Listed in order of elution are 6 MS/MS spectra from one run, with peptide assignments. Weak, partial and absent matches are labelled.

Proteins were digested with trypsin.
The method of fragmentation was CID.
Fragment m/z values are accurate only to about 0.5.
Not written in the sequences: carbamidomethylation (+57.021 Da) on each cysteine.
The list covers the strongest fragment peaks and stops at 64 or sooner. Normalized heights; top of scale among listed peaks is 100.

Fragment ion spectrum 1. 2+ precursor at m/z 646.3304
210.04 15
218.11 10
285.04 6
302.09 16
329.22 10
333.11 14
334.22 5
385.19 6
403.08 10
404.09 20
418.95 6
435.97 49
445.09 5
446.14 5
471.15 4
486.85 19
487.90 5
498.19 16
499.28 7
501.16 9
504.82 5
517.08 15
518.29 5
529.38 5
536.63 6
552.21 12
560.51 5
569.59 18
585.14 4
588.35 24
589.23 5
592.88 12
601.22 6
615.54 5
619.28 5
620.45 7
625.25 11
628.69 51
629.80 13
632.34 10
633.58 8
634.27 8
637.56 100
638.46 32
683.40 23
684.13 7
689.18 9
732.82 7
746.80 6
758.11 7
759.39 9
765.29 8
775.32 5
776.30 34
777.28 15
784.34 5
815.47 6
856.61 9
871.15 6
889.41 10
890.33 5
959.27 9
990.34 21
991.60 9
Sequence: WDTISTAIAN[+0.9840]AK 98%
Precursor error: +0.5 ppm
Bonds covered: 9 of 11
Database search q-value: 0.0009
Order taken from the database: W1-D2, A11-K12
Peak labels: y2 at 218.11 | b2-NH3 at 285.04 | b2 at 302.09 | y3 at 333.11 | b3-H2O at 385.19 | b3 at 403.08 | y4 at 404.09 | y10-H2O²⁺ at 486.85 | b4-H2O at 498.19 | y5 at 517.08 | b5-H2O at 585.14 | y6 at 588.35 | y6 M+1 at 589.23 | p-H2O²⁺ at 637.56 | y7 at 689.18 | b7 at 775.32 | y8 at 776.30 | y8 M+1 at 777.28 | y9 at 889.41 | y9 M+1 at 890.33 | b9 at 959.27 | y10 at 990.34

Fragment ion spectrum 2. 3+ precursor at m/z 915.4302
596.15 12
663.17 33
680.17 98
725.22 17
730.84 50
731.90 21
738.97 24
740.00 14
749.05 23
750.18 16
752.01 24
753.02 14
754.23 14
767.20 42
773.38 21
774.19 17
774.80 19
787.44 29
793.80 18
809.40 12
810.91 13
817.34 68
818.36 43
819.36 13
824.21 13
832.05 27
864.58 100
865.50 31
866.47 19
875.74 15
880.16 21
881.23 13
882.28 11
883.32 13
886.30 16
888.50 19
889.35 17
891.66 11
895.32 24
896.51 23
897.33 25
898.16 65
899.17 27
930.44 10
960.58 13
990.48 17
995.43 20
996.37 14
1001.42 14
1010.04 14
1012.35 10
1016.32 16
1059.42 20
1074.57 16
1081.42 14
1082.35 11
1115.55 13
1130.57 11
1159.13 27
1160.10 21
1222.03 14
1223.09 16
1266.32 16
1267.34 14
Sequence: IGPGHYEPQSGPQQWSVAVEGNDYK via the M+1 peak 90%
Bonds covered: 9 of 24
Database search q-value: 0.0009
Order taken from the database: I1-E7, P8-G11, P12-Q14, G21-K25
Peak labels: y5 at 596.15 | y6 at 725.22 | b14²⁺ at 738.97 | y14²⁺ at 810.91 | y7 at 824.21 | b15²⁺ at 832.05 | b16²⁺ at 875.74 | y8 at 895.32 | b18²⁺ at 960.58 | y18²⁺ at 995.43 | b19²⁺ at 1010.04 | b20²⁺ at 1074.57 | y10 at 1081.42 | y10 M+1 at 1082.35

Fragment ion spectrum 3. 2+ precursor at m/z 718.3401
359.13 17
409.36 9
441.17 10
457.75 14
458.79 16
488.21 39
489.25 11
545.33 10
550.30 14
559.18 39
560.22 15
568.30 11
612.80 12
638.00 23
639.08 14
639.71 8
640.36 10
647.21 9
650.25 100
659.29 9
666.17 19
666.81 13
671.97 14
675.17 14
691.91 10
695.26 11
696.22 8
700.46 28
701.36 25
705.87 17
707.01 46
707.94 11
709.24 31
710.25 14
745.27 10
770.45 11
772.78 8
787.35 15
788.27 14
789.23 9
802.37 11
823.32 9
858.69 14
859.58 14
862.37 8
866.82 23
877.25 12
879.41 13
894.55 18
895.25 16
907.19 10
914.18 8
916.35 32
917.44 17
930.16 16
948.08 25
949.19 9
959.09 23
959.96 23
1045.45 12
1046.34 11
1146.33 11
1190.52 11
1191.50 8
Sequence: ASMTEEDLAELAR 90%
Precursor error: -0.3 ppm
Bonds covered: 8 of 12
Order taken from the database: A1-M3, D7-L8, A12-R13
Peak labels: y3 at 359.13 | y8²⁺ at 458.79 | y4 at 488.21 | y4 M+1 at 489.25 | y5 at 559.18 | y5 M+1 at 560.22 | p-H2O²⁺ at 709.24 | y7 at 787.35 | b8 at 877.25 | y8 at 916.35 | y8 M+1 at 917.44 | y9 at 1045.45 | y10 at 1146.33 | b11 at 1190.52 | b11 M+1 at 1191.50

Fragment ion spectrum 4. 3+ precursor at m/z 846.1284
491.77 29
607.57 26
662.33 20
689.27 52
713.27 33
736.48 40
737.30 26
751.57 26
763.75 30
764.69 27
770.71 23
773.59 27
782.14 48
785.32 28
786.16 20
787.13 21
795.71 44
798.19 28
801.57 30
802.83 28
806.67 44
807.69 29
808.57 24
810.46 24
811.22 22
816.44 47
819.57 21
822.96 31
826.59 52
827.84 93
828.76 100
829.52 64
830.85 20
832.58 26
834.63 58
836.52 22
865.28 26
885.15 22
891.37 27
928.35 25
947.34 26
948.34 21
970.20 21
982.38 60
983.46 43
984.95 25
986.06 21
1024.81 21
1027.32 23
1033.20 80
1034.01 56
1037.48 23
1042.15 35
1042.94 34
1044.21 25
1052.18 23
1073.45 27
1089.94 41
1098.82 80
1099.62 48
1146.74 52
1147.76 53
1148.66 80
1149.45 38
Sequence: LQVLDLSSN[+0.9840]HLTGPIPDFLSQIK 15%; else LQVLDLSSNHLTGPIPDFLSQ[+0.9840]IK 10%
Peak labels under the best match: b12²⁺ at 662.33 | b15²⁺ at 795.71 | y17²⁺ at 928.35 | y8 at 947.34 | y18²⁺ at 984.95 | y19²⁺ at 1042.15 | y20²⁺ at 1098.82

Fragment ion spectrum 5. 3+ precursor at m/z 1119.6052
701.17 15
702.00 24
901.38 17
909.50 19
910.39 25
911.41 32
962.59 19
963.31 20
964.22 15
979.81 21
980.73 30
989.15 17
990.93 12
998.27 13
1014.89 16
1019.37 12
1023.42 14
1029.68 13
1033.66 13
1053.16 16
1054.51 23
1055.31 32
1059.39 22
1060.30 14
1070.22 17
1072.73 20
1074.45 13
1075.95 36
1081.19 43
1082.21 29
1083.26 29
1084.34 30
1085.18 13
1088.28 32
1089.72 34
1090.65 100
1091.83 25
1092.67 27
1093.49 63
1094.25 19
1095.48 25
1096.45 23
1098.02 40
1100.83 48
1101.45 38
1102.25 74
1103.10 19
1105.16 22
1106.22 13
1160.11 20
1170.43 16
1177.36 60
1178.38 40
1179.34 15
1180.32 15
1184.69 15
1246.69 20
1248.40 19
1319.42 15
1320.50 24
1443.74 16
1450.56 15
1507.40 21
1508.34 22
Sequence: KGSIGIIAPMAIGFIVGANILAAGPFSGGSMNPAR via the M+1 peak 45%
Peak labels: b20²⁺ at 962.59 | b21²⁺ at 1019.37 | y10 at 1023.42 | b22²⁺ at 1054.51 | y22²⁺ at 1074.45 | b23-H2O²⁺ at 1081.19 | y12 at 1177.36 | y12 M+1 at 1178.38 | y13 at 1248.40 | y14 at 1319.42 | b31²⁺ at 1450.56 | b32²⁺ at 1507.40

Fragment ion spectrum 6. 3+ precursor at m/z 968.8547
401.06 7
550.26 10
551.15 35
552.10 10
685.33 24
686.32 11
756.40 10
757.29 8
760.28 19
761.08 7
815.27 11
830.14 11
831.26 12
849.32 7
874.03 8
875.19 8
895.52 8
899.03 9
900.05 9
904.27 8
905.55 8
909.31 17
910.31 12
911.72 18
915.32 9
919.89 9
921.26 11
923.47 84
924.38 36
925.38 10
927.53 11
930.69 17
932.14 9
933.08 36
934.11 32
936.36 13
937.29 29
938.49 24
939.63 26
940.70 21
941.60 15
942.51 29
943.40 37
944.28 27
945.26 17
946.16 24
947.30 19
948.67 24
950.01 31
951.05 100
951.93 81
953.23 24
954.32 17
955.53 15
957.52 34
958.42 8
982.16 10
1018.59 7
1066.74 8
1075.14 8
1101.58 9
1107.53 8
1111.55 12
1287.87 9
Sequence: not identified